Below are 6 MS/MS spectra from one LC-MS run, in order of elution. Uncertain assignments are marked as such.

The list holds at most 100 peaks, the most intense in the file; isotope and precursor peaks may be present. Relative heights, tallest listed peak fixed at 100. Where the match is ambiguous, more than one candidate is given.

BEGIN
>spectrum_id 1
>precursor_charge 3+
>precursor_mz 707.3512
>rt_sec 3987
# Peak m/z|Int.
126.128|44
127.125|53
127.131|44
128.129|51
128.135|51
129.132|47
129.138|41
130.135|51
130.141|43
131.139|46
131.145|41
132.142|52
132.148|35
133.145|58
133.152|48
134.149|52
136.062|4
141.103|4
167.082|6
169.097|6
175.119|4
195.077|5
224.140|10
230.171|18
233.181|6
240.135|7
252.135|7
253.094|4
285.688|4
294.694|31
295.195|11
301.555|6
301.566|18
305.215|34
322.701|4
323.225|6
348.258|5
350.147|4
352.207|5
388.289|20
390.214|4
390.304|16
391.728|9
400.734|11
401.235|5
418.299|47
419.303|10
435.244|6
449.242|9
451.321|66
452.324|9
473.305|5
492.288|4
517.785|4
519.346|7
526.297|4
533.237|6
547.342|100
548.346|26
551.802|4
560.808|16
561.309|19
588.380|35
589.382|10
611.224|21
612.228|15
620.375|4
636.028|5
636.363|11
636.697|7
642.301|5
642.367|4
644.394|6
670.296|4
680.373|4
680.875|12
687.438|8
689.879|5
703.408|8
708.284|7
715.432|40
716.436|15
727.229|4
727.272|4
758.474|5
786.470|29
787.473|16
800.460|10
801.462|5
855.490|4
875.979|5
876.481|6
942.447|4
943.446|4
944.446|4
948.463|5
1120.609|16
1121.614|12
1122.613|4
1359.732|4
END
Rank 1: (tmtpro)-LEPAAS(ph)SLS(ph)PDHK(tmtpro)
Confidence: 50%
Competing matches: (tmtpro)-LEPAASS(ph)LS(ph)PDHK(tmtpro) (prob. 45%)
The fragments leave the site open.
Identified fragments for the first candidate:
  451.321 y1
  588.380 y2
  294.694 y2^2
  703.408 y3
  352.207 y3^2
  800.460 y4
  400.734 y4^2
  418.299 b1
  547.342 b2
  644.394 b3
  715.432 b4
  786.470 b5
  391.728 y4-H2O^2
  435.244 y5-H3PO4^2
  855.490 b6-H3PO4
  390.304 a1
  519.346 a2
  687.438 a4
  758.474 a5
  141.103 PA-CO internal
  169.097 PA internal
  240.135 PAA internal
  253.094 DH internal
  350.147 PDH internal
  305.215 cleaved tag
  126.128 tag reporter
  127.125 tag reporter
  127.131 tag reporter
  128.129 tag reporter
  128.135 tag reporter
  129.132 tag reporter
  129.138 tag reporter
  130.135 tag reporter
  130.141 tag reporter
  131.139 tag reporter
  131.145 tag reporter
  132.142 tag reporter
  132.148 tag reporter
  133.145 tag reporter
  133.152 tag reporter
  134.149 tag reporter
  295.195 y2^2 13C
  401.235 y4^2 13C
  419.303 b1 13C
  452.324 y1 13C
  548.346 b2 13C
  589.382 y2 13C
  716.436 b4 13C
  787.473 b5 13C
  801.462 y4 13C

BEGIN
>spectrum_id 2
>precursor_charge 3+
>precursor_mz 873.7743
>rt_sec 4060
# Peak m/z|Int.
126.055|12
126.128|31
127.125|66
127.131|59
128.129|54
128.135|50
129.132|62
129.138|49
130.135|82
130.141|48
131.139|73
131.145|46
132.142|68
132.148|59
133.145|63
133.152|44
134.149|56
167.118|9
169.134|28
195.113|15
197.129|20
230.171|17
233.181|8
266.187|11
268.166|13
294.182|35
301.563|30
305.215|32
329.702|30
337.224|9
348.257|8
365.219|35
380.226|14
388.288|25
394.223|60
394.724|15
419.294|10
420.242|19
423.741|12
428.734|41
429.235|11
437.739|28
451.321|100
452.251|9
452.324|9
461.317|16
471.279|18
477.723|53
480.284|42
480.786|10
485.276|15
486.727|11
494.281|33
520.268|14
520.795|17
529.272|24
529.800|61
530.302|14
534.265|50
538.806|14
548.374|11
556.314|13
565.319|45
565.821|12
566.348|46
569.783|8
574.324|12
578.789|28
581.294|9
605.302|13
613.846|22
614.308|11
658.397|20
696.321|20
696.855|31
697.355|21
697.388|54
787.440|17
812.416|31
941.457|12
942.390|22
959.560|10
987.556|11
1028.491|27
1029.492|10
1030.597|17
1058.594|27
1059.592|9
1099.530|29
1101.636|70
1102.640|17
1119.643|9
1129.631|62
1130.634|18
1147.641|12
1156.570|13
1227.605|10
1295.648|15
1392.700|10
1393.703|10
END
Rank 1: (tmtpro)-RQS(ph)ESIAAPPVASEDMDK(tmtpro)
Confidence: 99%
Identified fragments:
  451.321 y1
  566.348 y2
  697.388 y3
  812.416 y4
  941.457 y5
  1028.491 y6
  1099.530 y7
  1295.648 y9
  1392.700 y10
  696.855 y10^2
  461.317 b1
  486.727 b5^2
  1156.570 b7
  578.789 b7^2
  1227.605 b8
  614.308 b8^2
  658.397 b3-H3PO4
  329.702 b3-H3PO4^2
  787.440 b4-H3PO4
  394.223 b4-H3PO4^2
  437.739 b5-H3PO4^2
  477.723 b5-H2O^2
  987.556 b6-H3PO4
  494.281 b6-H3PO4^2
  534.265 b6-H2O^2
  1058.594 b7-H3PO4
  529.800 b7-H3PO4^2
  569.783 b7-H2O^2
  1129.631 b8-H3PO4
  565.319 b8-H3PO4^2
  605.302 b8-H2O^2
  613.846 b9-H3PO4^2
  167.118 PP-CO internal
  169.134 PV-CO internal
  195.113 PP internal
  197.129 PV internal
  268.166 PVA internal
  294.182 PPV internal
  365.219 APPV internal
  452.251 PPVAS internal
  581.294 PPVASE internal
  305.215 cleaved tag
  126.128 tag reporter
  127.125 tag reporter
  127.131 tag reporter
  128.129 tag reporter
  128.135 tag reporter
  129.132 tag reporter
  129.138 tag reporter
  130.135 tag reporter
  130.141 tag reporter
  131.139 tag reporter
  131.145 tag reporter
  132.142 tag reporter
  132.148 tag reporter
  133.145 tag reporter
  133.152 tag reporter
  134.149 tag reporter
  394.724 b4-H3PO4^2 13C
  452.324 y1 13C
  530.302 b7-H3PO4^2 13C
  565.821 b8-H3PO4^2 13C
  697.355 y10^2 13C
  1029.492 y6 13C
  1059.592 b7-H3PO4 13C
  1130.634 b8-H3PO4 13C
  1393.703 y10 13C

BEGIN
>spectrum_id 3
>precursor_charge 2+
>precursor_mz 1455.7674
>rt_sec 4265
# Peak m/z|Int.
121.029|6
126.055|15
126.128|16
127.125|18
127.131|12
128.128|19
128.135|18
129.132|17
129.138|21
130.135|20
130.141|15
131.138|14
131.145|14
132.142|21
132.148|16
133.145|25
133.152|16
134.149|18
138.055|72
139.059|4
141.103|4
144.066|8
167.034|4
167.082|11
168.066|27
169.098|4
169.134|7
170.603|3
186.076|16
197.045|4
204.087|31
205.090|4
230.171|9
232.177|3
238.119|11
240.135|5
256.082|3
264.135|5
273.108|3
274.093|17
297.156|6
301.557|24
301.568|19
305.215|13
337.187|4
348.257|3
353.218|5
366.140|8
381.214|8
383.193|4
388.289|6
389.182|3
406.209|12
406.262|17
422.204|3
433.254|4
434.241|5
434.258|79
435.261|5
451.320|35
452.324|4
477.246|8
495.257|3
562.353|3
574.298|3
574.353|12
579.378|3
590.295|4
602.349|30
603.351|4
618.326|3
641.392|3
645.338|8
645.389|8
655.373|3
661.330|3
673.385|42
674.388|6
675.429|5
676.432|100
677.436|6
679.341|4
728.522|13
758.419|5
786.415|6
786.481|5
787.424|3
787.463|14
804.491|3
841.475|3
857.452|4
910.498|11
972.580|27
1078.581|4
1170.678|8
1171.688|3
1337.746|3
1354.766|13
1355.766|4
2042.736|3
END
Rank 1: (tmtpro)-EPAAPAS(ph)PAPSPVPSPTPAQPQK(tmtpro)
Confidence: 80%
Competing matches: (tmtpro)-EPAAPASPAPS(ph)PVPSPTPAQPQK(tmtpro) (prob. 20%)
The fragments leave the site open.
Identified fragments for the first candidate:
  451.320 y1
  579.378 y2
  676.432 y3
  804.491 y4
  972.580 y6
  1170.678 y8
  1354.766 y10
  434.258 b1
  602.349 b3
  673.385 b4
  841.475 b6
  562.353 y2-NH3
  786.481 y4-H2O
  787.463 y4-NH3
  1337.746 y10-NH3
  655.373 b4-H2O
  910.498 b7-H3PO4
  1078.581 b9-H3PO4
  406.262 a1
  574.353 a3
  645.389 a4
  141.103 PA-CO internal
  169.098 PA internal
  240.135 PAA internal
  297.156 PAQ internal
  337.187 PAAP internal
  381.214 PSPV internal
  383.193 PSPT internal
  495.257 PTPAQ internal
  305.215 cleaved tag
  126.128 tag reporter
  127.125 tag reporter
  127.131 tag reporter
  128.128 tag reporter
  128.135 tag reporter
  129.132 tag reporter
  129.138 tag reporter
  130.135 tag reporter
  130.141 tag reporter
  131.138 tag reporter
  131.145 tag reporter
  132.142 tag reporter
  132.148 tag reporter
  133.145 tag reporter
  133.152 tag reporter
  134.149 tag reporter
  435.261 b1 13C
  452.324 y1 13C
  603.351 b3 13C
  674.388 b4 13C
  677.436 y3 13C
  1171.688 y8 13C
  1355.766 y10 13C

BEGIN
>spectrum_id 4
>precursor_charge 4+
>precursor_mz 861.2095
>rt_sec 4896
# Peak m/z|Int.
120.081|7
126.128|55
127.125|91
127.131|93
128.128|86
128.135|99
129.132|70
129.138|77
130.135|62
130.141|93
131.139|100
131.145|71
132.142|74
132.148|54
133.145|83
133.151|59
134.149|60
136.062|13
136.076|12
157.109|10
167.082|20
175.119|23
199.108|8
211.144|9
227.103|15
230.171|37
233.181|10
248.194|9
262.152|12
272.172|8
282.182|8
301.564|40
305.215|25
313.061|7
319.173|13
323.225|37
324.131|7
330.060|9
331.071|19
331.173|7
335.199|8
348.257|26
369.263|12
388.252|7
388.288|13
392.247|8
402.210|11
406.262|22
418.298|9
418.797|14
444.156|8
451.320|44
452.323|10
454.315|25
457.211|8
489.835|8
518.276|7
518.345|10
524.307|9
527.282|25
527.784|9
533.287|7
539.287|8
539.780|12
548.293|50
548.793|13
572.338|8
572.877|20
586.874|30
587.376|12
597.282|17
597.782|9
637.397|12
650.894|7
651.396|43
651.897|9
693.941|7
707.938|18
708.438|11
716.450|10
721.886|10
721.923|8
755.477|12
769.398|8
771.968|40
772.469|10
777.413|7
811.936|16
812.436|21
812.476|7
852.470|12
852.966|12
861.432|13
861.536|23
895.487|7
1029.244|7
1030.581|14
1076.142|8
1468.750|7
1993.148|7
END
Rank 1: (tmtpro)-K(tmtpro)VAAGHELQPLAIVDQRPSS(ph)RAS(ph)SR
Confidence: 45%
Competing matches: (tmtpro)-K(tmtpro)VAAGHELQPLAIVDQRPS(ph)SRAS(ph)SR (prob. 40%); (tmtpro)-K(tmtpro)VAAGHELQPLAIVDQRPSS(ph)RASS(ph)R (prob. 5%); (tmtpro)-K(tmtpro)VAAGHELQPLAIVDQRPS(ph)SRASS(ph)R (prob. 5%)
The fragments leave the site open.
Identified fragments for the first candidate:
  175.119 y1
  262.152 y2
  369.263 b1^2
  418.797 b2^2
  454.315 b3^2
  489.835 b4^2
  518.345 b5^2
  586.874 b6^2
  651.396 b7^2
  707.938 b8^2
  771.968 b9^2
  1076.142 b15^2
  157.109 y1-H2O
  331.173 y3-H3PO4
  402.210 y4-H3PO4
  597.282 y10-H3PO4^2
  282.182 PLA internal
  324.131 GHE internal
  305.215 cleaved tag
  126.128 tag reporter
  127.125 tag reporter
  127.131 tag reporter
  128.128 tag reporter
  128.135 tag reporter
  129.132 tag reporter
  129.138 tag reporter
  130.135 tag reporter
  130.141 tag reporter
  131.139 tag reporter
  131.145 tag reporter
  132.142 tag reporter
  132.148 tag reporter
  133.145 tag reporter
  133.151 tag reporter
  134.149 tag reporter
  587.376 b6^2 13C
  597.782 y10-H3PO4^2 13C
  651.897 b7^2 13C
  708.438 b8^2 13C
  772.469 b9^2 13C

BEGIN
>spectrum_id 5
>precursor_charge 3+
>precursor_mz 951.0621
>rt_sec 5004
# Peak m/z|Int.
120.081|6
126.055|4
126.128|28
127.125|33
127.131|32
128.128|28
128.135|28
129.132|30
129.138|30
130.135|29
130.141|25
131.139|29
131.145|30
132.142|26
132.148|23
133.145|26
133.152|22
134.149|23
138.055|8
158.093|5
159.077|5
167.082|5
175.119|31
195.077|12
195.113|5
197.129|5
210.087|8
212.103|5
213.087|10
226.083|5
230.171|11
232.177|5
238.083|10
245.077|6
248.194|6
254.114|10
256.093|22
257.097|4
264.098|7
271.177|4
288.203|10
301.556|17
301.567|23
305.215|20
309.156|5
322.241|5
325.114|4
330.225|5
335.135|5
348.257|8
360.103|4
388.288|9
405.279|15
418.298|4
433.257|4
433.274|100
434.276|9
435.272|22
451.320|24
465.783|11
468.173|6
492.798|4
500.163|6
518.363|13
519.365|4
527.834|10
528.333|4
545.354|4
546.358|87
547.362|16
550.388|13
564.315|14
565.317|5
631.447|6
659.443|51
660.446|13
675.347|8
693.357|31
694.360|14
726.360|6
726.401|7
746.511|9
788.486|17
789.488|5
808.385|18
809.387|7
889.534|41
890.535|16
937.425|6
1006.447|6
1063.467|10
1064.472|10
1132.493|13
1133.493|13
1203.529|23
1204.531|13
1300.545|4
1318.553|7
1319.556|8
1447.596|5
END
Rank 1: (tmtpro)-QIIEM(ox)S(ph)ADEDASGS(ph)EDEEFIR
Confidence: 90%
Competing matches: (tmtpro)-QIIEM(ox)SADEDAS(ph)GS(ph)EDEEFIR (prob. 10%)
The fragments leave the site open.
Identified fragments for the first candidate:
  175.119 y1
  288.203 y2
  435.272 y3
  564.315 y4
  693.357 y5
  808.385 y6
  937.425 y7
  433.274 b1
  546.358 b2
  659.443 b3
  788.486 b4
  158.093 y1-NH3
  271.177 y2-NH3
  675.347 y5-H2O
  1006.447 y8-H3PO4
  1063.467 y9-H3PO4
  405.279 a1
  518.363 a2
  631.447 a3
  159.077 AS internal
  245.077 DE internal
  360.103 DED internal
  120.081 imm. F
  305.215 cleaved tag
  126.128 tag reporter
  127.125 tag reporter
  127.131 tag reporter
  128.128 tag reporter
  128.135 tag reporter
  129.132 tag reporter
  129.138 tag reporter
  130.135 tag reporter
  130.141 tag reporter
  131.139 tag reporter
  131.145 tag reporter
  132.142 tag reporter
  132.148 tag reporter
  133.145 tag reporter
  133.152 tag reporter
  134.149 tag reporter
  434.276 b1 13C
  519.365 a2 13C
  547.362 b2 13C
  565.317 y4 13C
  660.446 b3 13C
  694.360 y5 13C
  789.488 b4 13C
  809.387 y6 13C
  1064.472 y9-H3PO4 13C

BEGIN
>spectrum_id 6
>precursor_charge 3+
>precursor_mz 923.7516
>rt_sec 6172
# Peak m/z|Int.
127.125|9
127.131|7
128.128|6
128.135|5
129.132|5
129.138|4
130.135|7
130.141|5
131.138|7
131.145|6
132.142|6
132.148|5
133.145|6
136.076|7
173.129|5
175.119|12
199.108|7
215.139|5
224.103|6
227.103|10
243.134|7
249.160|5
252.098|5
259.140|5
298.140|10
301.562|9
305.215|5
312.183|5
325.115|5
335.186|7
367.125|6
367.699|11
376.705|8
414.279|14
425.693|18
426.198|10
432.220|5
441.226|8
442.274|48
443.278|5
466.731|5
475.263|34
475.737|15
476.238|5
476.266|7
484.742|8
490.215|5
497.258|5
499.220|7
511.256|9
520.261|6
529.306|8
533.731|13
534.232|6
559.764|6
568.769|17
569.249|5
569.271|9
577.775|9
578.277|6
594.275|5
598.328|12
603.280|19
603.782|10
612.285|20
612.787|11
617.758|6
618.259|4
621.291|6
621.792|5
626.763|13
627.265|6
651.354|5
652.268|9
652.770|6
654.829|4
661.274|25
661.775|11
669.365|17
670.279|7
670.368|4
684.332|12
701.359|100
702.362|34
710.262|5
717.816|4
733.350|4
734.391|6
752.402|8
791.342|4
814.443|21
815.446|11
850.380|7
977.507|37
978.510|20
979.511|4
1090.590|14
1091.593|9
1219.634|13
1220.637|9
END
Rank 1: (tmtpro)-HSS(ph)ATES(ph)ADSIEIYIPEAQTR
Confidence: 70%
Competing matches: (tmtpro)-HSS(ph)AT(ph)ESADSIEIYIPEAQTR (prob. 25%)
The fragments leave the site open.
Identified fragments for the first candidate:
  175.119 y1
  475.263 y4
  701.359 y6
  814.443 y7
  977.507 y8
  1090.590 y9
  1219.634 y10
  442.274 b1
  529.306 b2
  499.220 b6^2
  259.140 y2-NH3
  684.332 y6-NH3
  598.328 b3-H3PO4
  669.365 b4-H3PO4
  335.186 b4-H3PO4^2
  850.380 b5-H2O
  425.693 b5-H2O^2
  490.215 b6-H2O^2
  533.731 b7-H3PO4^2
  569.249 b8-H3PO4^2
  626.763 b9-H3PO4^2
  670.279 b10-H3PO4^2
  710.262 b10-H2O^2
  791.342 b12-H3PO4^2
  414.279 a1
  199.108 PE-CO internal
  215.139 IE-CO internal
  227.103 PE internal
  243.134 IE internal
  298.140 PEA internal
  426.198 PEAQ internal
  136.076 imm. Y
  305.215 cleaved tag
  127.125 tag reporter
  127.131 tag reporter
  128.128 tag reporter
  128.135 tag reporter
  129.132 tag reporter
  129.138 tag reporter
  130.135 tag reporter
  130.141 tag reporter
  131.138 tag reporter
  131.145 tag reporter
  132.142 tag reporter
  132.148 tag reporter
  133.145 tag reporter
  443.278 b1 13C
  476.266 y4 13C
  534.232 b7-H3PO4^2 13C
  627.265 b9-H3PO4^2 13C
  670.368 b4-H3PO4 13C
  702.362 y6 13C
  815.446 y7 13C
  978.510 y8 13C
  979.511 y8 13C2
  1091.593 y9 13C
  1220.637 y10 13C

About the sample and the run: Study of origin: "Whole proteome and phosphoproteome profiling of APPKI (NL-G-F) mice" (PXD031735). The sample was obtained from Mus musculus. Sample conditions: material: brain. The digestion used trypsin. Acquisition: HCD on Q Exactive HF.